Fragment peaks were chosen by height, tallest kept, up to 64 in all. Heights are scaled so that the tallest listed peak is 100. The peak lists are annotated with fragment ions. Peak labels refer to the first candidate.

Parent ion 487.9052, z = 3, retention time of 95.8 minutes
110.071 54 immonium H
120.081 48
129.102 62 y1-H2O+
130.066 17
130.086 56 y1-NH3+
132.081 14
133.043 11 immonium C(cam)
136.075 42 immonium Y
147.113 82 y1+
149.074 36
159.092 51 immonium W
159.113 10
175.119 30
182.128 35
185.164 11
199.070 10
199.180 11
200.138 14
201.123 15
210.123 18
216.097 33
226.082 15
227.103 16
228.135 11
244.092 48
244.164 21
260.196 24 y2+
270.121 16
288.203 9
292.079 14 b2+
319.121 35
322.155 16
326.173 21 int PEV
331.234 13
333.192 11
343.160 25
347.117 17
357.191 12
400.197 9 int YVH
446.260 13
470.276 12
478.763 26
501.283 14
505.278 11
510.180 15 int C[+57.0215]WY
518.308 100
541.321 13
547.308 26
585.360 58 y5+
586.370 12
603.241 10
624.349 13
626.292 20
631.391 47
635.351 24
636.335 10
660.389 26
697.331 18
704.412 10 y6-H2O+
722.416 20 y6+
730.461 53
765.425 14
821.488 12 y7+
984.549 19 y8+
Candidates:
1. MC[+57.0215]WYVHPEVLK (confident, 99%)
Chemical formula: C68H100N16O16S2
Theoretical neutral mass: 1460.6945 Da
Bond coverage: 7 of 10
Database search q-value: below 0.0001
Protein match: Chromatin assembly factor 1 subunit A (Chaf1a, Q9QWF0)
Residues: 789-799
Organism: Mus musculus
Residues whose order the peaks leave open: M1-C2, P7-V9
Another precursor seems to contribute: NEVIPFVR, charge 2, m/z 487.28; its peaks: 175.119 is y1+, 244.092 is b2+, 343.160 is b3+, 518.308 is y4+, 631.391 is y5+, 730.461 is y6+

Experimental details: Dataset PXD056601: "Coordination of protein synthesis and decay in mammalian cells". The origin of the sample is Mus musculus. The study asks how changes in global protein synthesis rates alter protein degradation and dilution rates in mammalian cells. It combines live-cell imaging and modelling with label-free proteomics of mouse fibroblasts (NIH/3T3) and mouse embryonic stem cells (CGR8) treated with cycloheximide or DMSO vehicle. The proteins underwent trypsin digestion. Instrument used: Orbitrap Exploris 480. Fragmentation used: HCD.